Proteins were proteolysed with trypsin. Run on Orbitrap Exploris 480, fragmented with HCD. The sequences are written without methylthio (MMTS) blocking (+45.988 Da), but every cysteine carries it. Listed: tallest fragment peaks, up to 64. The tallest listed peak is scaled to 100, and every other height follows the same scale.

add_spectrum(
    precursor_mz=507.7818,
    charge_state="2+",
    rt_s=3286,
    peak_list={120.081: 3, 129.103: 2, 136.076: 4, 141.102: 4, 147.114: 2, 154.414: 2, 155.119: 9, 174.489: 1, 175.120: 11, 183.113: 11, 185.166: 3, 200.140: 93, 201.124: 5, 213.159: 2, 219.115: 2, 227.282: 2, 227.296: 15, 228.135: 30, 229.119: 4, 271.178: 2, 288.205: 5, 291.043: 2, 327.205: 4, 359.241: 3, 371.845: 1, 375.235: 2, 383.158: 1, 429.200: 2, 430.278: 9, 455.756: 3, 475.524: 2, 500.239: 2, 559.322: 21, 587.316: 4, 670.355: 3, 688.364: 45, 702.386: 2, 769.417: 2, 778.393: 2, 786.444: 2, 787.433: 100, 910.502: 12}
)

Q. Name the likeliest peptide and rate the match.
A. NIVEQ(deam)AAIR
Confidence in the match: very strong, 99%

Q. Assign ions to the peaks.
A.
175.12 y1
185.17 IV-CO internal
200.14 a2
201.12 VE-CO internal
213.16 IV internal
228.14 b2
229.12 VE internal
271.18 y2-NH3
288.21 y2
327.21 b3
359.24 y3
429.20 VEQ(deam)A internal
430.28 y4
559.32 y5
670.36 y6-H2O
688.36 y6
769.42 y7-H2O
787.43 y7

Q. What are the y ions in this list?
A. y1, y2, y3, y4, y5, y6 and y7.

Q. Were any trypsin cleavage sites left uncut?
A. None were missed.

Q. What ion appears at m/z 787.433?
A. The signal at m/z 787.433 is annotated y7: the last 7 residues (VEQAAIR), charge 1+.